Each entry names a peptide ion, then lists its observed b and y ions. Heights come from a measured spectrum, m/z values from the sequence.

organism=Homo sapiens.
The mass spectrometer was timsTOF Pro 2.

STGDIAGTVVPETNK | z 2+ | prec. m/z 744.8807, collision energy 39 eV
(361.135, 377) "b4"
(474.219, 546) "b5"
(491.246, 409) "y4"
(545.257, 313) "b6"
(588.299, 999) "y5"
(602.278, 338) "b7"
(687.367, 172) "y6"
(703.326, 316) "b8"
(786.436, 249) "y7"
(887.483, 182) "y8"
(901.463, 274) "b10"
(944.505, 421) "y9"
(1015.542, 651) "y10"
(1128.626, 271) "y11"
(1300.674, 150) "y13"

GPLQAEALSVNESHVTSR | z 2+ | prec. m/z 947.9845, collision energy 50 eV
(363.199, 548) "y3"
(396.224, 328) "b4"
(462.267, 680) "y4"
(467.261, 607) "b5"
(596.304, 999) "b6"
(599.326, 465) "y5"
(667.341, 534) "b7"
(686.358, 935) "y6"
(780.425, 779) "b8"
(815.401, 260) "y7"
(867.457, 318) "b9"
(929.444, 338) "y8"
(966.525, 441) "b10"
(1028.512, 299) "y9"
(1115.544, 916) "y10"
(1209.611, 255) "b12"
(1228.628, 426) "y11"
(1299.665, 206) "y12"
(1428.708, 646) "y13"
(1433.702, 255) "b14"
(1499.745, 132) "y14"
(1627.803, 196) "y15"

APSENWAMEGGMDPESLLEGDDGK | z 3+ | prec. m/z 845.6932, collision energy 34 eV
(385.172, 274) "b4"
(491.210, 466) "y5"
(499.215, 291) "b5"
(580.278, 999) "y11++"
(620.252, 277) "y6"
(637.791, 185) "y12++"
(685.294, 384) "b6"
(733.336, 299) "y7"
(756.331, 455) "b7"
(760.333, 466) "y15++"
(846.420, 32) "y8"
(887.372, 260) "b8"
(890.374, 199) "y17++"
(933.452, 405) "y9"
(1016.414, 245) "b9"
(1062.495, 195) "y10"
(1073.436, 291) "b10"
(1130.457, 309) "b11"
(1159.548, 213) "y11"
(1274.575, 363) "y12"
(1376.525, 210) "b13"
(1519.658, 224) "y15"

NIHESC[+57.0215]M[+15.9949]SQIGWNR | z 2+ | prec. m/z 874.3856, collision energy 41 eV
(289.162, 999) "y2"
(365.193, 489) "b3"
(494.236, 525) "b4"
(532.263, 722) "y4"
(645.347, 715) "y5"
(860.437, 299) "y7"
(1007.473, 438) "y8"
(1167.503, 583) "y9"
(1254.535, 233) "y10"
(1273.530, 387) "b11"
(1383.578, 649) "y11"

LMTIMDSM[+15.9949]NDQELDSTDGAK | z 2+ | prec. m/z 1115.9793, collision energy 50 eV
(491.246, 489) "y5"
(578.278, 433) "y6"
(590.304, 552) "b5"
(693.305, 999) "y7"
(705.331, 426) "b6"
(806.389, 824) "y8"
(935.432, 726) "y9"
(939.398, 755) "b8"
(1063.490, 189) "y10"
(1178.517, 259) "y11"

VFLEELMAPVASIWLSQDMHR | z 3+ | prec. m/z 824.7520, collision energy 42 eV
(360.228, 515) "b3"
(443.218, 447) "y3"
(618.313, 870) "b5"
(672.330, 729) "y11++"
(686.304, 999) "y5"
(731.397, 576) "b6"
(773.336, 527) "y6"
(871.429, 141) "y15++"
(886.420, 123) "y7"
(933.475, 196) "b8"
(992.493, 638) "y17++"
(1072.499, 564) "y8"
(1185.583, 521) "y9"
(1272.615, 270) "y10"
(1442.721, 362) "y12"

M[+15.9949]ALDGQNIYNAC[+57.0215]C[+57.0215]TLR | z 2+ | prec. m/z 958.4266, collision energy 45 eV
(447.191, 715) "b4"
(549.281, 930) "y4"
(632.271, 853) "b6"
(709.312, 422) "y5"
(780.349, 913) "y6"
(894.392, 844) "y7"
(1057.455, 568) "y8"
(1170.539, 663) "y9"
(1284.582, 999) "y10"

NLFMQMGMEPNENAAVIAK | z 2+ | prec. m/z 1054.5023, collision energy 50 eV
(331.234, 796) "y3"
(375.203, 791) "b3"
(430.302, 421) "y4"
(506.243, 436) "b4"
(634.302, 512) "b5"
(686.420, 461) "y7"
(765.342, 345) "b6"
(822.364, 568) "b7"
(1026.558, 999) "y10"
(1082.447, 208) "b9"
(1155.600, 467) "y11"
(1286.641, 243) "y12"
(1343.662, 355) "y13"
(1474.703, 299) "y14"
(1602.761, 208) "y15"

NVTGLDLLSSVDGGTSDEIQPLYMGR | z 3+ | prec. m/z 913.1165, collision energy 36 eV
(232.140, 999) "y2"
(713.383, 530) "b7"
(736.381, 751) "y6"
(864.440, 603) "y7"
(977.524, 402) "y8"
(1214.626, 342) "b12"